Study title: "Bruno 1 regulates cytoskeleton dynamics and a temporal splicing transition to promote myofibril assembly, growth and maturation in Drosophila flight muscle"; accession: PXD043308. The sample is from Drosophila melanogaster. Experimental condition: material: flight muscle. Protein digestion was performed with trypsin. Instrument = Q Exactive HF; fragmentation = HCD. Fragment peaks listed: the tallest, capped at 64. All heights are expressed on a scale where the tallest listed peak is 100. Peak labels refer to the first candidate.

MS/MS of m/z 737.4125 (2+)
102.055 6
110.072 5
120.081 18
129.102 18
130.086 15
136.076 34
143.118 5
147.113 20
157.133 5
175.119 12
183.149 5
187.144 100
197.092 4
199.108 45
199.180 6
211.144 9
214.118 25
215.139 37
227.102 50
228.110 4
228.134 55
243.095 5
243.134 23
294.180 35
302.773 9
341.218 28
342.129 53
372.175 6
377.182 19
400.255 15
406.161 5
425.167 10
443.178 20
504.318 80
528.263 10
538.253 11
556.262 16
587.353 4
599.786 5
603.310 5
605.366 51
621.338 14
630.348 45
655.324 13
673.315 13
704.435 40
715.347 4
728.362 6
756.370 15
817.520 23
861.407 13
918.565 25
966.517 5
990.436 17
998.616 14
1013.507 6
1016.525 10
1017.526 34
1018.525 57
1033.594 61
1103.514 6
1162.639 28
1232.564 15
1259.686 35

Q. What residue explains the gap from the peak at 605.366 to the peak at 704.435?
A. The spacing of 99.069 matches valine (V), whose residue mass is 99.068.

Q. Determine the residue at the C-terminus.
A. The residue is lysine (K).

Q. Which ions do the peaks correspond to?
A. 187.144: a2 | 504.318: y4 | 1033.594: y9 | 342.129: int(PED) | 605.366: y5 | 227.102: int(PE) | 199.108: int(TP) | 630.348: y11++ | 704.435: y6 | 215.139: b2 | 1259.686: y11 | 294.180: y2 | 1162.639: y10 | 918.565: y8 | 817.520: y7 | 147.113: y1 | 443.178: int(PEDT) | 120.081: F immonium | 129.102: y1-H2O | 556.262: b5 | 130.086: y1-NH3 | 400.255: y7-H2O++ | 621.338: y11-H2O++ | 538.253: b5-H2O | 528.263: a5 | 211.144: int(LP) | 102.055: E immonium | 183.149: int(LP-CO) | 587.353: y5-H2O

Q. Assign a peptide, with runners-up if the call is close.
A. TLPEDTLVTPIFK (prob. 99%)

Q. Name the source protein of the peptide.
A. NADH dehydrogenase [ubiquinone] 1 alpha subcomplex subunit 13 (ND-B16.6, Q9W402), residues 121 to 133.